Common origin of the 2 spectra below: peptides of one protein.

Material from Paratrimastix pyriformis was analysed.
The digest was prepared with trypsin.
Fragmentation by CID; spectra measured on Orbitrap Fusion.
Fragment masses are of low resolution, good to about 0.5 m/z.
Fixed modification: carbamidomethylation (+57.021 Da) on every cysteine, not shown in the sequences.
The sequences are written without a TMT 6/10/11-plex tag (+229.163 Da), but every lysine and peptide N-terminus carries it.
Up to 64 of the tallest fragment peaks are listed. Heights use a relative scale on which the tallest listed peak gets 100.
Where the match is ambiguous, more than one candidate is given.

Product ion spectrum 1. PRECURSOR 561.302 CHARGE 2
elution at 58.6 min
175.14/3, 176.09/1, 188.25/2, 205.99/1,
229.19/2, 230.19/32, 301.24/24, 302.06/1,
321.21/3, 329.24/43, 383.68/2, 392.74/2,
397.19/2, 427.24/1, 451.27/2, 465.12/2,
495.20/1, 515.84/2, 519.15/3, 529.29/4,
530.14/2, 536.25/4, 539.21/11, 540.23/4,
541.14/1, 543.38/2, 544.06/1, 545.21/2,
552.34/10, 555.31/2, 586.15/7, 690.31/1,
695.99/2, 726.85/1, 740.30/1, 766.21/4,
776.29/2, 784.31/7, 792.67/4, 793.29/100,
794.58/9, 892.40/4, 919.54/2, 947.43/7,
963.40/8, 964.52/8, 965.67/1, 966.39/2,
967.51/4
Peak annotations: y1 +R = 175.14, y4 +PTY = 536.25, y6 +PC = 793.29, b1 +V = 329.24, b3 +PC = 586.15, b5 +PT = 784.31, b6 +Y = 947.43, y2-NH3 = 321.21, y4-NH3 = 519.15, a1 = 301.24, a6 = 919.54, p-H2O^2 = 552.34
Sequence: VPCPTYR
Confidence: 0.99
Next best: -

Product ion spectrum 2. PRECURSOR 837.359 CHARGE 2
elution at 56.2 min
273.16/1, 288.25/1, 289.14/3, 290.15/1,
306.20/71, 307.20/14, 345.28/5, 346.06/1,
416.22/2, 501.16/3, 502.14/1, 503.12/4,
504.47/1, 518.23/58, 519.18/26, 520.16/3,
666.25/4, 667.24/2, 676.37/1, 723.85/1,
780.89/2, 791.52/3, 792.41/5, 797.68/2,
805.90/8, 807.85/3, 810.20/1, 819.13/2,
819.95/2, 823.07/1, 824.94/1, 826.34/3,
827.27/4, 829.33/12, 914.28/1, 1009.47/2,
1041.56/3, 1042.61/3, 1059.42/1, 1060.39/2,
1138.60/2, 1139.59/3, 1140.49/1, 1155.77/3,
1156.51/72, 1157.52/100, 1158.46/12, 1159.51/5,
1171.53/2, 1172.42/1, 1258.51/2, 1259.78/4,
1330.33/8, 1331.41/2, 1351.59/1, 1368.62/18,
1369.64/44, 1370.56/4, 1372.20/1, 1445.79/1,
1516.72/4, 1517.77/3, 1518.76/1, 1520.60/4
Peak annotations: y2 +MR = 306.20, y4 +PD = 518.23, y10 = 1258.51, b1 +D = 345.28, b2 +A = 416.22, b4 +SY = 666.25, b5 +C = 826.34, b7 +SQ = 1041.56, b8 +D = 1156.51, b10 +PD = 1368.62, y2-NH3 = 289.14, y4-NH3 = 501.16, b8-NH3 = 1139.59, p-NH3^2 = 829.33, y4 M+1 = 519.18, b4 M+1 = 667.24, b8-NH3 M+1 = 1140.49
Sequence: DASYCSQDPDMR
Confidence: 0.99
Next best: -

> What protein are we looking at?
Hect e3 ubiquitin (PAPYR_5914, A0ABQ8UIW6).

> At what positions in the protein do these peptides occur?
VPCPTYR (274-280), DASYCSQDPDMR (453-464).

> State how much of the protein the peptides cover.
The protein has 592 residues and they cover 19 of them (3%).